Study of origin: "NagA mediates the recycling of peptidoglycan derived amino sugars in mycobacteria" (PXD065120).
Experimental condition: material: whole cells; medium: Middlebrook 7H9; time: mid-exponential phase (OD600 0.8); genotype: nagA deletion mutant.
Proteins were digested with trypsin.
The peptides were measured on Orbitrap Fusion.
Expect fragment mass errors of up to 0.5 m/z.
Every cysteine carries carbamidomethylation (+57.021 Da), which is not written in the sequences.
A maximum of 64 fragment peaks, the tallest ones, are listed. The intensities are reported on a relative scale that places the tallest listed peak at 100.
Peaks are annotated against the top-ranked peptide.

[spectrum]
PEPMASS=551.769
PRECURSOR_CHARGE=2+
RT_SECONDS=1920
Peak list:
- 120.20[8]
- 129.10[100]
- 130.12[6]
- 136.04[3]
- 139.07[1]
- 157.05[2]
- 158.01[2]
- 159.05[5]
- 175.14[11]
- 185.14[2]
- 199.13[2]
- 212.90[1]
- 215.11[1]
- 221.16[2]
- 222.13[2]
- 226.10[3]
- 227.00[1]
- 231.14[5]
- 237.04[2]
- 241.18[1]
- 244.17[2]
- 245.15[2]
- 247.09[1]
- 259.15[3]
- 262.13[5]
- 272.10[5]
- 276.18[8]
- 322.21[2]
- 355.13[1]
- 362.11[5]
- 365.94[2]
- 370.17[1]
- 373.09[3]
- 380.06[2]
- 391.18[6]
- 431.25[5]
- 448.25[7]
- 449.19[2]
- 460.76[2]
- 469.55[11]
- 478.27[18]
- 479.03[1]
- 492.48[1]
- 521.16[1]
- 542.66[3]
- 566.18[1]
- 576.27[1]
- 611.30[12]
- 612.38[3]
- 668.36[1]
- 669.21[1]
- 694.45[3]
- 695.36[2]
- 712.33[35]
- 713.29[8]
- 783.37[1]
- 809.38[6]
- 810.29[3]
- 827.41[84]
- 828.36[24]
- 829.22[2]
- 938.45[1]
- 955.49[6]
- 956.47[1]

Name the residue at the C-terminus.
The residue is arginine (R).

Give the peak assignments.
y1 +R = 175.14 | y2 +S = 262.13 | y3 +W = 448.25 | y4 +Y = 611.30 | y5 +T = 712.33 | y6 +D = 827.41 | y7 +K = 955.49 | y7++ = 478.27 | b2 +FK = 276.18 | b3 +D = 391.18 | y2-H2O = 244.17 | y3-NH3 = 431.25 | y5-H2O = 694.45 | y6-H2O = 809.38 | b2-NH3 = 259.15 | immonium Y = 136.04 | immonium W = 159.05 | y3 isotope = 449.19 | y4 isotope = 612.38 | y5 isotope = 713.29 | y6 isotope = 828.36 | y7 isotope = 956.47

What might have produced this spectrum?
FKDTYWSR (0.99)

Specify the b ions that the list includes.
b2 and b3.